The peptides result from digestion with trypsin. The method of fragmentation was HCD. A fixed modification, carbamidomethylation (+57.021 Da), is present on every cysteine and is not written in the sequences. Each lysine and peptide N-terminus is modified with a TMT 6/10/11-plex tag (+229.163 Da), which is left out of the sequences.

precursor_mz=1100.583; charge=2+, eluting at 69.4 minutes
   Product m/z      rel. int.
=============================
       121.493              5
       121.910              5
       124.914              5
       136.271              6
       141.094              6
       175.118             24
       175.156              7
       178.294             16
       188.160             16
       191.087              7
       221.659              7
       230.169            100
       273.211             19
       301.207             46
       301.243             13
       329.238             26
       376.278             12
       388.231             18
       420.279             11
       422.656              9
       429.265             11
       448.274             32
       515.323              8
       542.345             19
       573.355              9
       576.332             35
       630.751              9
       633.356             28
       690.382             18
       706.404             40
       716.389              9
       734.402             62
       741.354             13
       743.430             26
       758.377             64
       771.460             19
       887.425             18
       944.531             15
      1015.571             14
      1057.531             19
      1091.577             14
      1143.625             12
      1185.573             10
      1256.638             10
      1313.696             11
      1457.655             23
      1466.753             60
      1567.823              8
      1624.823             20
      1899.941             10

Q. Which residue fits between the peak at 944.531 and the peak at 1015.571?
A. The peaks are 71.040 apart, matching alanine (A) with residue mass 71.037.

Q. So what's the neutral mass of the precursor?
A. Mass (neutral) 2199.151 Da, computed as (m/z − 1.00728) × 2.

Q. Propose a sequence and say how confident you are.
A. AFQGTPLAQAVEGPSENVR, firm

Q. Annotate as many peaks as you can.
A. 175.118 is y(1), 230.169 is whole tag, 273.211 is a(1), 301.207 is b(1), 388.231 is y(3), 420.279 is a(2), 448.274 is b(2), 576.332 is b(3), 633.356 is b(4), 706.404 is a(5), 716.389 is b(5)-H2O, 734.402 is b(5), 741.354 is y(7)-NH3, 758.377 is y(7), 887.425 is y(8), 944.531 is b(7), 1015.571 is b(8), 1057.531 is y(10), 1091.577 is parent-H2O++, 1143.625 is b(9), 1185.573 is y(11), 1256.638 is y(12), 1466.753 is y(14), 1567.823 is y(15), 1624.823 is y(16), 1899.941 is y(18)

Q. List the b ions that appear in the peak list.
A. b1, b2, b3, b4, b5, b7, b8 and b9.